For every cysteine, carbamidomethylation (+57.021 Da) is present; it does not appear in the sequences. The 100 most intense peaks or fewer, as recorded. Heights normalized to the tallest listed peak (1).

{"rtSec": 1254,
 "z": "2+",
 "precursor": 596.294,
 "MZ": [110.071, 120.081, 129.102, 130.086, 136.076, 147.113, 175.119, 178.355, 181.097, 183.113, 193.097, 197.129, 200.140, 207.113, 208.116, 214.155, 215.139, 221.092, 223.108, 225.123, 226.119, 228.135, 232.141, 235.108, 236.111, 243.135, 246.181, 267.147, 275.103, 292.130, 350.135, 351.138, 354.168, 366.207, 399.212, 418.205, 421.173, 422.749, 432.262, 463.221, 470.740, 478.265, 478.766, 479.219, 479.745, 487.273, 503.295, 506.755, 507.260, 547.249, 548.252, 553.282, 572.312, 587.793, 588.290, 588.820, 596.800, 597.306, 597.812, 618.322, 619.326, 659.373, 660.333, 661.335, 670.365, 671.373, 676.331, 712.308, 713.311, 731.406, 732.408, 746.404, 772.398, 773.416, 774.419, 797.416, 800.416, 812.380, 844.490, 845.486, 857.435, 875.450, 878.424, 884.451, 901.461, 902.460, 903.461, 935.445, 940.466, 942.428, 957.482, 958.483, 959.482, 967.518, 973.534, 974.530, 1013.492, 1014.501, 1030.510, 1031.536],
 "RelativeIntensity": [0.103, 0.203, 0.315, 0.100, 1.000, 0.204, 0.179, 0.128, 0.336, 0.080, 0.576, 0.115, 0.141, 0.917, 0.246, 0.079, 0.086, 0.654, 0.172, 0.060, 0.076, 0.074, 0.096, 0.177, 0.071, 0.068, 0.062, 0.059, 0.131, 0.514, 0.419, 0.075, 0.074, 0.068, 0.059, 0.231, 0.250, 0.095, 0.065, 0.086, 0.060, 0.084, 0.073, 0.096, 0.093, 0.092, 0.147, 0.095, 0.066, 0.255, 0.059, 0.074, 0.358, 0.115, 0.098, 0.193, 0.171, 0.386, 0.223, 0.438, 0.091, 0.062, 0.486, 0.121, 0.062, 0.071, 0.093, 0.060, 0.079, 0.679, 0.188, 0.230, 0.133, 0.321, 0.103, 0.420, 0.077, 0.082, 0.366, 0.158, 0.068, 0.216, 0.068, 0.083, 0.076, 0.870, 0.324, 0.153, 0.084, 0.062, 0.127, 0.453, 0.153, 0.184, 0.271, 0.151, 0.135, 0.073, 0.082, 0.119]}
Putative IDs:
1) SFGTETHWVK, 99%
Mods: none
Intensity explained: 16%
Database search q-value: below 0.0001
Measured neutral mass: 1190.573 Da
Order not shown by the fragments: S1-F2, T4-E5, T6-H7
Interpreted peaks: y1+ (147.113), y2+ (246.181), y3+ (432.262), y5+ (670.365), y8+ (957.482), b2+ (235.108), b3+ (292.130), y1-H2O+ (129.102), y1-NH3+ (130.086), a2+ (207.113), immonium H (110.071), immonium F (120.081), a2+ iso1 (208.116), b2+ iso1 (236.111)

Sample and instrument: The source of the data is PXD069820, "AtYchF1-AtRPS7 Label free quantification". Sampled organism(s): Arabidopsis thaliana. The sample: material: whole seedlings; time: 11 days old. Protease for the digest: trypsin. The measurements used Orbitrap Fusion Lumos as the mass spectrometer and HCD for fragmentation.